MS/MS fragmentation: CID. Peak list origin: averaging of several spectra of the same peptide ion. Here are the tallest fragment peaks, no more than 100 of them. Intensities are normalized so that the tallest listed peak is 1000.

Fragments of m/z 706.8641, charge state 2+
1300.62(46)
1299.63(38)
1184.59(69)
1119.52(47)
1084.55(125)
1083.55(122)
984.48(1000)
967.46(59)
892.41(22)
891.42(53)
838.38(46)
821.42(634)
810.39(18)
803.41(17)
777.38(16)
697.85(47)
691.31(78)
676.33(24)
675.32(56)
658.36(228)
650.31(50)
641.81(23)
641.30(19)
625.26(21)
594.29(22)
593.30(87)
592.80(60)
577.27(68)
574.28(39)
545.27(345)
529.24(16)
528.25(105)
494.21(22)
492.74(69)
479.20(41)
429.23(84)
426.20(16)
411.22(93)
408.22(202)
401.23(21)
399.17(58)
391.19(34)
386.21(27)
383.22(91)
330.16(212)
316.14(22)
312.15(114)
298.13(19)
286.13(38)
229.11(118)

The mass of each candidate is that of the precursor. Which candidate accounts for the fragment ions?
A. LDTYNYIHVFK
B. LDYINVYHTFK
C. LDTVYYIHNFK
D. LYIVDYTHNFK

Candidate C. Matching b and y ions: 8 for A, 6 for B, 16 for C and 5 for D.

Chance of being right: 99%
Fragment annotation: 408.22 (y3), 545.27 (y4), 658.36 (y5), 821.42 (y6), 411.22 (y6++), 984.48 (y7), 492.74 (y7++), 1083.55 (y8), 1184.59 (y9), 592.80 (y9++), 1299.63 (y10), 650.31 (y10++), 229.11 (b2), 330.16 (b3), 429.23 (b4), 1119.52 (b9), 391.19 (y3-NH3), 528.25 (y4-NH3), 967.46 (y7-NH3), 641.30 (y10-H2O++), 641.81 (y10-NH3++), 312.15 (b3-H2O), 574.28 (b5-H2O), 401.23 (a4), 697.85 (precursor-H2O++), 298.13 (int. DTV-H2O), 316.14 (int. DTV), 399.17 (int. HNF), 426.20 (int. VYY), 479.20 (int. DTVY), 577.27 (int. YYIH), 529.24 (y4-NH3 iso1), 593.30 (y9++ iso1), 1084.55 (y8 iso1), 1300.62 (y10 iso1)